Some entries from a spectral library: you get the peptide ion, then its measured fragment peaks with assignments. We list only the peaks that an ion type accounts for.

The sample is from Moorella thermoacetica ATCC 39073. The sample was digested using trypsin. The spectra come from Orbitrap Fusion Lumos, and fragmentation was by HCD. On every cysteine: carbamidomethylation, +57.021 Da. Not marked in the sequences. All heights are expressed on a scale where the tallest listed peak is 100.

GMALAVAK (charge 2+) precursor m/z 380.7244
[129.103, 64] = y1-H2O
[130.087, 39] = y1-NH3
[147.113, 78] = y1
[161.075, 48] = a2
[189.070, 20] = b2
[200.140, 17] = y2-H2O
[201.124, 12] = y2-NH3
[218.150, 100] = y2
[242.151, 6] = int(AVA)
[256.166, 47] = int(ALA)
[260.107, 6] = b3
[284.199, 5] = int(LAV)
[317.219, 19] = y3
[355.234, 12] = int(ALAV)
[388.256, 25] = y4
[501.343, 16] = y5
[572.377, 43] = y6
Confidence: 99%

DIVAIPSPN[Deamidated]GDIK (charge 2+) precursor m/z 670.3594
[129.103, 7] = y1-H2O
[130.086, 4] = y1-NH3
[147.113, 6] = y1
[201.124, 64] = a2
[229.119, 39] = b2
[260.196, 6] = y2
[284.196, 5] = int(IVA)
[286.139, 5] = int(GDI)
[328.187, 49] = b3
[371.228, 3] = a4
[399.224, 51] = b4
[432.251, 8] = y4
[569.219, 11] = int(PSPN[Deamidated]GD)
[644.326, 26] = y6
[731.359, 8] = y7
[810.399, 9] = y8-H2O
[828.411, 100] = y8
[941.504, 13] = y9
[1012.534, 13] = y10
Confidence: 95%